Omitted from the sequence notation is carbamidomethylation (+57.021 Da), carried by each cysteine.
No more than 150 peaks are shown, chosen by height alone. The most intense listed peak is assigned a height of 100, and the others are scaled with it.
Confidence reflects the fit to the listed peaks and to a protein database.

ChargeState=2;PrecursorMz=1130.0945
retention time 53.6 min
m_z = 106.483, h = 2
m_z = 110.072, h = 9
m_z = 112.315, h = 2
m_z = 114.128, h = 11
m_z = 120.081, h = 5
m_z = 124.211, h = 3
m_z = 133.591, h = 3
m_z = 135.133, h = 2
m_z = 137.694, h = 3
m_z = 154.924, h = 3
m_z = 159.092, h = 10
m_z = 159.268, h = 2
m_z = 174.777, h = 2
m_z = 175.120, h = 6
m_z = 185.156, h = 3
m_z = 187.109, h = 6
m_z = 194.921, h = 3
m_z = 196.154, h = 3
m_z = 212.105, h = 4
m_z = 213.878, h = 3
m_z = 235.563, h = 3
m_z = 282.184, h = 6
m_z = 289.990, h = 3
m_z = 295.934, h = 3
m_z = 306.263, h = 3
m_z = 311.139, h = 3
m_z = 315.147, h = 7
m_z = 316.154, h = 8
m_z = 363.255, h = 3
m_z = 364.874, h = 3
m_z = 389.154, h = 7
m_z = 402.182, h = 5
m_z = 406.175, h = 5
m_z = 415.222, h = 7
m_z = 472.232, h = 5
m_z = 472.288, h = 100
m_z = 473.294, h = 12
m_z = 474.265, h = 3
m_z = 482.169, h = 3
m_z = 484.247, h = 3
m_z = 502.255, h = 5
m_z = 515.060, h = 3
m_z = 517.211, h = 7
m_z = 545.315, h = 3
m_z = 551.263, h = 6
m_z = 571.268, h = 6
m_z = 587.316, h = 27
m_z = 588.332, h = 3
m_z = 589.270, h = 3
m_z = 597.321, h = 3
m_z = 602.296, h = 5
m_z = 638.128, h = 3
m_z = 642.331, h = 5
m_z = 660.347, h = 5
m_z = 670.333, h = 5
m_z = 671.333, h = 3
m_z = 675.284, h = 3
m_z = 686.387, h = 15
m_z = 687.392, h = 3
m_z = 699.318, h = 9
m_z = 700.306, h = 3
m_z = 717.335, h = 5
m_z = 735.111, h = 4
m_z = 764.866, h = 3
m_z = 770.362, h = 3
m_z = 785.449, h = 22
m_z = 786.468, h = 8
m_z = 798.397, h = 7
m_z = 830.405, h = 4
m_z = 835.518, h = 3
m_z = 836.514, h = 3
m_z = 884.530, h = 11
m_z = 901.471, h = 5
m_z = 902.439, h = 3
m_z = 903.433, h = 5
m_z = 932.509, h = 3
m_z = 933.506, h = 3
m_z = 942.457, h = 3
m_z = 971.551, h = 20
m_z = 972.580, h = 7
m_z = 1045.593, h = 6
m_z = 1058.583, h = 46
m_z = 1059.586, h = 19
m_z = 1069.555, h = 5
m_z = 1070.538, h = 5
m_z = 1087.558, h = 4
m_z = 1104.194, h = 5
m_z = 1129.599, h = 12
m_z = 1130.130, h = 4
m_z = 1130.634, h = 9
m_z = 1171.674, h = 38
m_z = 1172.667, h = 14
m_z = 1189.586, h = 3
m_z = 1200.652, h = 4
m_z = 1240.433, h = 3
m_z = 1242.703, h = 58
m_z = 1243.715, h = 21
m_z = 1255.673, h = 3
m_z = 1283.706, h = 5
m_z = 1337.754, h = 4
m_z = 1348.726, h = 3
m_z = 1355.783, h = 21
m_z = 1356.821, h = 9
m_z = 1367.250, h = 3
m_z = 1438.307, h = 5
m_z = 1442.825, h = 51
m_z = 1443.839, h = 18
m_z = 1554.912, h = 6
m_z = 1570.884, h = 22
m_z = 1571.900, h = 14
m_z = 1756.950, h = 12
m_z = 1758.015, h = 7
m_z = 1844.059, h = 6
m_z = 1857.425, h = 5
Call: VSLDSWQSLALSSVVVDPSIR at M+1 90%
Formula: C100H164N26O33 | Calculated mass: 2257.1954 Da | Bond coverage: 16 of 20 | Protein: Thyroglobulin (TG, P01266) | Species: Homo sapiens | Precursor neutral mass: 2258.174 Da (M+1 peak) | Residues whose order the peaks leave open: V1-S2, L3-D4, P18-I20
Annotated peaks:
472.288 → y4
1242.703 → y12
1442.825 → y14
1058.583 → y10
1171.674 → y11
587.316 → y5
785.449 → y7
1570.884 → y15
1243.715 → y12 iso1
1355.783 → y13
971.551 → y9
1059.586 → y10 iso1
1443.839 → y14 iso1
686.387 → y6
1571.900 → y15 iso1
1172.667 → y11 iso1
473.294 → y4 iso1
1756.950 → y16
884.530 → y8
159.092 → Imm-W
316.154 → internal SLD
315.147 → internal WQ
415.222 → b4
282.184 → b3-H2O
187.109 → b2
175.120 → y1
903.433 → b8
1070.538 → b10-NH3
670.333 → b6-H2O
502.255 → b5
1069.555 → b10-H2O
1337.754 → y13-H2O
1087.558 → b10
1200.652 → b11
671.333 → b6-H2O iso1
484.247 → b5-H2O
687.392 → y6 iso1

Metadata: The sample under study is from Homo sapiens. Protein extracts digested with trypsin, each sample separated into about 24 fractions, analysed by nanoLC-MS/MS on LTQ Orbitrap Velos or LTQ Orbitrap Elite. Proteolytic enzyme: trypsin. The technique used to fragment the peptides was HCD.